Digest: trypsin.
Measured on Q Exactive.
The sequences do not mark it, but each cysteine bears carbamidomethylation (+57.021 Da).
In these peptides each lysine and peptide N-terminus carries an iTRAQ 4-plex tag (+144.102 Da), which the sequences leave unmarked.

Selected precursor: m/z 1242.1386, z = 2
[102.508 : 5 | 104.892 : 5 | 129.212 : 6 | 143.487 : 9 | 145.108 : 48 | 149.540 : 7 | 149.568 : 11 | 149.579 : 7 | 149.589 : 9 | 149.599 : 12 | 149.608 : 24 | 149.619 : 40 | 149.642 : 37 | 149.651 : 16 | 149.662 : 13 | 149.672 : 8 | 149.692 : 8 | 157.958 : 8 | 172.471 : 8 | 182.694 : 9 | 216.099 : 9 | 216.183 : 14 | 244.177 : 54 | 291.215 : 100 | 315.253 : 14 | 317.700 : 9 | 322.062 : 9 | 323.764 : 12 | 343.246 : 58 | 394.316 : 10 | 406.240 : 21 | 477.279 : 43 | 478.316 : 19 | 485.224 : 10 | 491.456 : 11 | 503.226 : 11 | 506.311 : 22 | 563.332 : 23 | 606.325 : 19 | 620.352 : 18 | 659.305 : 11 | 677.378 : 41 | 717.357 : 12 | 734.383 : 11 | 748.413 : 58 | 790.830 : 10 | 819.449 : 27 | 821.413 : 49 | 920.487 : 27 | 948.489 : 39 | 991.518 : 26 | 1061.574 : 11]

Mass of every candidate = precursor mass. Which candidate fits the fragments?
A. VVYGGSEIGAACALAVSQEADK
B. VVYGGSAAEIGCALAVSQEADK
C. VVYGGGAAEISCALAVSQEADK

C - VVYGGGAAEISCALAVSQEADK. Matching the b and y ions to the spectrum gives 13 for A, 13 for B and 18 for C.

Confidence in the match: 0.99
Labelled peaks:
| m/z | ion |
|---|---|
| 145.108 | tag ion |
| 216.099 | int SQ |
| 216.183 | a1 |
| 244.177 | b1 |
| 291.215 | y1 |
| 315.253 | a2 |
| 343.246 | b2 |
| 406.240 | y2 |
| 477.279 | y3 |
| 478.316 | a3 |
| 506.311 | b3 |
| 563.332 | b4 |
| 606.325 | y4 |
| 620.352 | b5 |
| 677.378 | b6 |
| 717.357 | y5-NH3 |
| 734.383 | y5 |
| 748.413 | b7 |
| 819.449 | b8 |
| 821.413 | y6 |
| 920.487 | y7 |
| 948.489 | b9 |
| 991.518 | y8 |
| 1061.574 | b10 |